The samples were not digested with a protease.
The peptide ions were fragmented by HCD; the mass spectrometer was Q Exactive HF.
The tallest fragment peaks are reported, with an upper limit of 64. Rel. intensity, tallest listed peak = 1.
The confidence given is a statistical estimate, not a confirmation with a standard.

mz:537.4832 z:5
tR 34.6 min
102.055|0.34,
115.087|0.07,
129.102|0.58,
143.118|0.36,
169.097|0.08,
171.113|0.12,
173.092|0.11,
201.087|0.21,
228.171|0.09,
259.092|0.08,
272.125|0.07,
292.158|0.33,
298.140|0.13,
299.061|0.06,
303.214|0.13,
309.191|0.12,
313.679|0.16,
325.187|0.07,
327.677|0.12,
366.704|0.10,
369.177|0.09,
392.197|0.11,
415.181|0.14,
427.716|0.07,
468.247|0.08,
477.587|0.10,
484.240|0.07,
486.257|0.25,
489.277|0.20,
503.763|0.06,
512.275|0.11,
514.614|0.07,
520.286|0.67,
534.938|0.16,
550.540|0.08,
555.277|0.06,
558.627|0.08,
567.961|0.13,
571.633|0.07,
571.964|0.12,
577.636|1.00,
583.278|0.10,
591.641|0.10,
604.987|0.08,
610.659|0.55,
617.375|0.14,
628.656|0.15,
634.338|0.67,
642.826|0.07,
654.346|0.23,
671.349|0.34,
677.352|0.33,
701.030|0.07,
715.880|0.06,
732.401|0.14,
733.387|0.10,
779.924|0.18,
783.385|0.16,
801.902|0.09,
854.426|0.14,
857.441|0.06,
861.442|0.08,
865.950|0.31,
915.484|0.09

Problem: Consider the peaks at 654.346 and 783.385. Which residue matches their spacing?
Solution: The separation is 129.039, consistent with glutamate (E) at residue mass 129.043.

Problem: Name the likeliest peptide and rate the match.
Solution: VKEEPAEAVGDWRKNIEDKADRK
Reliability: 0.99
Competing matches: none

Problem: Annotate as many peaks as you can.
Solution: y14+++ (577.64); y12+++ (520.29); y16+++ (634.34); y1-H2O (129.10); y15+++ (610.66); AV-CO internal (143.12); E immonium (102.06); y17+++ (677.35); b5++ (292.16); y14++ (865.95); b4 (486.26); b6 (654.35); AE internal (201.09); y4 (489.28); y12++ (779.92); b7 (783.39); y5 (617.38); b8 (854.43); y6 (732.40); y2 (303.21); EPA internal (298.14); y5++ (309.19); b6++ (327.68); AV internal (171.11); AE-CO internal (173.09); b7++ (392.20); y19+++ (733.39); y6++ (366.70); b2 (228.17); y15++ (915.48); PAEA internal (369.18); PA internal (169.10); b4-H2O (468.25); y13+++ (558.63); EE internal (259.09); y7 (861.44); AEA internal (272.13); b8++ (427.72); KEEP internal (484.24); y18+++ (701.03); y14-NH3++ (857.44)

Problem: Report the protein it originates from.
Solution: Troponin I (B9VJM2), residues 143 to 165.